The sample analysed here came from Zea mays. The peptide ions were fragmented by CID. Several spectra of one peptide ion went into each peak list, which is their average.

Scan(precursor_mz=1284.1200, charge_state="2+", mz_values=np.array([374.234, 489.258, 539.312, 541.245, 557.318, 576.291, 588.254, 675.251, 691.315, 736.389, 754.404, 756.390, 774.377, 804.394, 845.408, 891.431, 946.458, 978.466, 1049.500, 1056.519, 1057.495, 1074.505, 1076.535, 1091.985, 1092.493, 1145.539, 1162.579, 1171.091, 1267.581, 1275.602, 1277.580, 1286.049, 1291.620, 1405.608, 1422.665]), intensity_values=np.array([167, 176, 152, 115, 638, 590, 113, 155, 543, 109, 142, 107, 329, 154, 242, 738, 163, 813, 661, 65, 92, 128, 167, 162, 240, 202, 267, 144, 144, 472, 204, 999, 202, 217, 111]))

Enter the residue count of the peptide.
Residue count: 25.

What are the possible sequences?
ITAVTAGC[+57.0215]ATQAMELASSIDSDINK 0.99

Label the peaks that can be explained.
y3+	374.234
y4+	489.258
b6-H2O+	539.312
b6+	557.318
y5+	576.291
y6+	691.315
b8+	774.377
y7+	804.394
b9+	845.408
y8+	891.431
b10+	946.458
y9+	978.466
y10+	1049.500
b11-H2O+	1056.519
b11-NH3+	1057.495
b11+	1074.505
y21++	1091.985
y21++ isotope	1092.493
b12+	1145.539
y11+	1162.579
p-NH3++	1275.602
y12+	1291.620
b14+	1405.608
y13+	1422.665

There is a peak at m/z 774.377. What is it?
m/z 774.377 is identified as b8+, representing the first 8 residues (ITAVTAGC), charge 1+.

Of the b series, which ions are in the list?
b6, b8, b9, b10, b11, b12 and b14.

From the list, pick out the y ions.
y3, y4, y5, y6, y7, y8, y9, y10, y11, y12, y13 and y21.